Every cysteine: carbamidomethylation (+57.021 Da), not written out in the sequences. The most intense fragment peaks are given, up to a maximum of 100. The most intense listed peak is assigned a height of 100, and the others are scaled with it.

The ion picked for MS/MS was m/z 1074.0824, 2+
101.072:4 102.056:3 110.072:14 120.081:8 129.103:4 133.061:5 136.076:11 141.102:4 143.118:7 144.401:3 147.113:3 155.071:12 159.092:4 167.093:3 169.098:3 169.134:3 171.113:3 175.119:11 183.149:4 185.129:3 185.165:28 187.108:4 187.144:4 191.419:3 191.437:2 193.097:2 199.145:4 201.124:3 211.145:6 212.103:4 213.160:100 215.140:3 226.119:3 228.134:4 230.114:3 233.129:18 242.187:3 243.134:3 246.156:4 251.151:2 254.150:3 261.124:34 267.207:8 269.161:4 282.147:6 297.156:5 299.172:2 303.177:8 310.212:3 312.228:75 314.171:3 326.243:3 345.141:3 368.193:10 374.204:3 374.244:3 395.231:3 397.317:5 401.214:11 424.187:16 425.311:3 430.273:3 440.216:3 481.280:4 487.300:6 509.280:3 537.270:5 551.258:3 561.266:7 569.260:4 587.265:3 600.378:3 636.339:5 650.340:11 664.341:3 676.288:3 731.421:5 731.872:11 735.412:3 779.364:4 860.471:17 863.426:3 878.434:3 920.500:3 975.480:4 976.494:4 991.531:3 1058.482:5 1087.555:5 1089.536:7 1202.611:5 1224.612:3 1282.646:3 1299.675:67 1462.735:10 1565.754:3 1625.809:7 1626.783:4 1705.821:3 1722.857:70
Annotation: y1 (175.119); y2 (246.156); y4 (430.273); y5 (487.300); y6 (600.378); y7 (731.421); y8 (860.471); y9 (975.480); y10 (1089.536); y11 (1202.611); y12 (1299.675); y12 2+ (650.340); y13 (1462.735); y13 2+ (731.872); y14 (1625.809); y15 (1722.857); b2 (213.160); b3 (312.228); b4 (425.311); y12-NH3 (1282.646); y15-NH3 (1705.821); a2 (185.165); a4 (397.317); internal-IG-CO (143.118); internal-IG (171.113); internal-IP-CO (183.149); internal-AI (185.129); internal-VV (199.145); internal-IP (211.145); internal-LN (228.134); internal-PY-CO (233.129); internal-PY (261.124); internal-VIP (310.212); internal-PYY (424.187); internal-PLND (440.216); internal-IPYY (537.270); internal-PLNDE (569.260); immonium E (102.056); immonium Y (136.076)
Candidate: LVVIPYYPLNDEMIGAIAR 0.99
Modifications: none
Calculated monoisotopic mass: 2146.1496 Da
Mass error: +0.3 ppm
Explained intensity: 69%
Bond coverage: 16 of 18
Precursor neutral mass: 2146.150 Da
Order not fixed by the main ion series: L1-V2, A16-I17

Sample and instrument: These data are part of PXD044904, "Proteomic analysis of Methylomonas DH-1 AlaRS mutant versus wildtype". Organism: Methylomonas sp. Cell lysate proteins (100 µg) in TEAB reduced with DTT, alkylated with IAA, trypsin-digested, desalted on Oasis HLB; nanoLC on PepMap C18 50 cm, 130 min gradient; Q Exactive Plus positive mode, data-dependent top 12. Experimental condition: strain: DH-1; material: cells; medium: nitrate mineral salts medium with 20% methane. The protein sample was treated with trypsin for digestion. Fragment spectra were generated by HCD and measured on Q Exactive Plus.